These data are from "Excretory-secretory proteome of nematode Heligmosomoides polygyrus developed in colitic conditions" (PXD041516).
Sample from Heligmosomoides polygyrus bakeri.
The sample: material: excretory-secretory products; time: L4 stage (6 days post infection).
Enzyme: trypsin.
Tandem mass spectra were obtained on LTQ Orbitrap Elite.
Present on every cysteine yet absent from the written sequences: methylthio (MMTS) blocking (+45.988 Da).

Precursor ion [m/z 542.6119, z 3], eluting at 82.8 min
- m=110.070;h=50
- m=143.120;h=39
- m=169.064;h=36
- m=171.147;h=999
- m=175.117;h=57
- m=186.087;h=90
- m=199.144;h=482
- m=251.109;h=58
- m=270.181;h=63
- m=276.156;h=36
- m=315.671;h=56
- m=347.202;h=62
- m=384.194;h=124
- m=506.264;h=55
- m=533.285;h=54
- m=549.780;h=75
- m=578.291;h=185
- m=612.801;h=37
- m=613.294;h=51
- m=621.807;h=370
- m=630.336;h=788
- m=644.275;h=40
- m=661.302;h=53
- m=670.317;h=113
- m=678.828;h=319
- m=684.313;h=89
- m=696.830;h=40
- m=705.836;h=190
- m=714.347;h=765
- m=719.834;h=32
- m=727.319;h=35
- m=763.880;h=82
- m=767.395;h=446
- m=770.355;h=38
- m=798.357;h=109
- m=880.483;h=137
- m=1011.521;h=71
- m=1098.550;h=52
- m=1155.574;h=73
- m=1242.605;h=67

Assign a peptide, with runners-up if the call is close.
VVANSGSMIHPWATR (prob. 99%)

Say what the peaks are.
110.070 imm. H, 171.147 a2, 175.117 y1, 186.087 internal AN, 199.144 b2, 270.181 b3, 315.671 y5²⁺, 347.202 y3, 506.264 y8²⁺, 533.285 y4, 549.780 y9²⁺, 578.291 y10²⁺, 612.801 y11-H2O²⁺, 613.294 y11-NH3²⁺, 621.807 y11²⁺, 630.336 y5, 670.317 y12-NH3²⁺, 678.828 y12²⁺, 705.836 y13-NH3²⁺, 714.347 y13²⁺, 763.880 y14²⁺, 767.395 y6, 880.483 y7, 1011.521 y8, 1098.550 y9, 1155.574 y10, 1242.605 y11